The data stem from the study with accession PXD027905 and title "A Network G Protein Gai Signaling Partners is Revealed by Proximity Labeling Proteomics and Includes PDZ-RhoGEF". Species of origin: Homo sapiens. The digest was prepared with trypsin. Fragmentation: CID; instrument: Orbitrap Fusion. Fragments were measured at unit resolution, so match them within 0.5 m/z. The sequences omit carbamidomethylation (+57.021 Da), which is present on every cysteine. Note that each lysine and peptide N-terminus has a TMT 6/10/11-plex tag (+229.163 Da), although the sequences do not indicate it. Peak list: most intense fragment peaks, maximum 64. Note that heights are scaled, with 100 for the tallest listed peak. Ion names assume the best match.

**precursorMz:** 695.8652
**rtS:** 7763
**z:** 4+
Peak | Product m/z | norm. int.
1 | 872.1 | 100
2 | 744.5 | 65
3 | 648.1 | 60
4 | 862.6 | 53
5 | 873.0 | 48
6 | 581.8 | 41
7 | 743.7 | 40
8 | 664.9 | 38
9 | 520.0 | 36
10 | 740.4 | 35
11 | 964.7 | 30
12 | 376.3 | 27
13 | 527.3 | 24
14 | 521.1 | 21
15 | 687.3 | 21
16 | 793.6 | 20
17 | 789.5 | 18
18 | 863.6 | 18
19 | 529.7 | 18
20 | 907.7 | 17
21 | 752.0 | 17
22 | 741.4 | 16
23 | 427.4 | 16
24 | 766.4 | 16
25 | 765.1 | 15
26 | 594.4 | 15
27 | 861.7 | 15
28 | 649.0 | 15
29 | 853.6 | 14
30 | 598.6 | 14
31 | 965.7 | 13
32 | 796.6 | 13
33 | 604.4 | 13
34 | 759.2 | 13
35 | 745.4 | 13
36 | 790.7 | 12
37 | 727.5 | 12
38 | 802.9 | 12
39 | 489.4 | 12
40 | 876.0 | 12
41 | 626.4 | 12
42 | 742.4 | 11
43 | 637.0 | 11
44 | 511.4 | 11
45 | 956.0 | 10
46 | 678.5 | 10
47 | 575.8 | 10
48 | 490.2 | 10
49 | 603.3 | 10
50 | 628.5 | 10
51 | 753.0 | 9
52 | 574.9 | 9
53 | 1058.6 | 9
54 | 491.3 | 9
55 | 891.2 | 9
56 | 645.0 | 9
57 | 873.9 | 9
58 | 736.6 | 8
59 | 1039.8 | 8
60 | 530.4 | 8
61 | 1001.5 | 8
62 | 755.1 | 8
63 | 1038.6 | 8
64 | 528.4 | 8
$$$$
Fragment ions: {"376.3": "y1 +K", "489.4": "y2 +L", "603.3": "y3 +N", "789.5": "y4 +W", "1001.5": "y6 +PD", "1058.6": "y7 +G", "648.1": "y9^2+ +VH", "872.1": "y13^2+", "581.8": "y13^3+", "907.7": "y14^2+ +A", "964.7": "y15^2+ +N", "527.3": "b3 +APE", "626.4": "b4 +V", "740.4": "b5 +N", "853.6": "b6 +L", "1038.6": "b8 +NA", "520.0": "b8^2+", "743.7": "b12^2+", "793.6": "b13^2+ +V", "528.4": "b3 13C", "741.4": "b5 13C"}
Possible identities:
* APEVNLNAPDVDVHGPDWNLK + a sodium ion in place of a proton (+21.982 Da) (site open) - probable
Protein: Neuroblast differentiation-associated protein AHNAK (AHNAK, Q09666) | Protein positions: 3453-3473 | Precursor neutral mass: 2779.432 Da